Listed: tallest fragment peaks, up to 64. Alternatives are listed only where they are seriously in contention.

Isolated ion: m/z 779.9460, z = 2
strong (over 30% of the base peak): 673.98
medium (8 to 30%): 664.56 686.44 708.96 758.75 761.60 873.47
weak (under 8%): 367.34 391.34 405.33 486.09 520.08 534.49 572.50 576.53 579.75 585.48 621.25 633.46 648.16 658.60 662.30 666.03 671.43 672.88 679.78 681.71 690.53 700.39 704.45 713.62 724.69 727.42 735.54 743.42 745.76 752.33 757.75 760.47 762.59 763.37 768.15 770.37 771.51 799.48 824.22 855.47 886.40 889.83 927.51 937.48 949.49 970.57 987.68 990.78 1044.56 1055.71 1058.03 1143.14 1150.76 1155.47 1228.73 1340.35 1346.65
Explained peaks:
  686.44 y6
  799.48 y7 +L
  886.40 y8 +S
  987.68 y9 +T
  1346.65 y12 +PVY
  673.98 y12(2+)
  760.47 b7
  873.47 b8 +L
  855.47 b8-H2O
Rank 1: LVPVYTSLPVVTDR - almost certain
Molecular formula: C72H119N17O21; Calculated mass: 1557.8766 Da; Mass error: +0.5 ppm; Cleavages seen: 5 of 13; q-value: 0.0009; Precursor neutral mass: 1557.877 Da; Order not shown by the fragments: L1-V2, P3-Y5, P9-R14

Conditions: Sample: Verticillium longisporum. Sample details: strain: Vl43; material: culture supernatant (exoproteome); medium: simulated xylem medium; time: 4 days in test medium after 4 days pre-culture. Proteolysis was carried out with trypsin. Measured on LTQ Orbitrap Velos (CID). The fragment scans are low resolution (about ±0.5 m/z).